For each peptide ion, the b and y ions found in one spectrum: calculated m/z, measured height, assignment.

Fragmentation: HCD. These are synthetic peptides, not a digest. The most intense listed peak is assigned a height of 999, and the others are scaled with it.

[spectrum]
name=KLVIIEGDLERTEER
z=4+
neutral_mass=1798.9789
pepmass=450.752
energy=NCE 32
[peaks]
175.12;202 [y1]  242.19;35 [b2]
304.16;291 [y2]  341.25;148 [b3]
345.68;115 [y5^2]  410.20;165 [y6^2]
433.20;41 [y3]  454.34;686 [b4]
466.74;560 [y7^2]  524.26;135 [y8^2]
534.25;65 [y4]  552.77;999 [y9^2]
567.42;212 [b5]  617.29;922 [y10^2]
673.83;87 [y11^2]  690.35;8 [y5]
730.37;13 [y12^2]

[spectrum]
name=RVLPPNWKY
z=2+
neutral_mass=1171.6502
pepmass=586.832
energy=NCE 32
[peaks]
182.08;173 [y1]  233.66;53 [b4^2]
256.18;45 [b2]  282.19;17 [b5^2]
310.18;237 [y2]  369.26;620 [b3]
432.25;21 [b7^2]  466.31;87 [b4]
496.26;37 [y3]  563.37;13 [b5]
677.41;999 [b6]  707.35;32 [y5]
804.40;129 [y6]  863.49;541 [b7]
991.58;25 [b8]

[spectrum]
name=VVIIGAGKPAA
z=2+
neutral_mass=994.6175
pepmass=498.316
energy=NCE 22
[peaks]
161.09;2 [y2]  199.14;470 [b2]
258.14;87 [y3]  312.23;554 [b3]
342.71;30 [y8^2]  369.75;2 [b8^2]
386.24;20 [y4]  399.25;310 [y9^2]
418.27;9 [b9^2]  425.31;201 [b4]
443.26;148 [y5]  448.78;14 [y10^2]
453.79;15 [b10^2]  482.33;49 [b5]
514.30;142 [y6]  553.37;62 [b6]
571.32;999 [y7]  610.39;16 [b7]
684.40;506 [y8]  738.49;35 [b8]
797.49;355 [y9]  896.56;14 [y10]
906.58;8 [b10]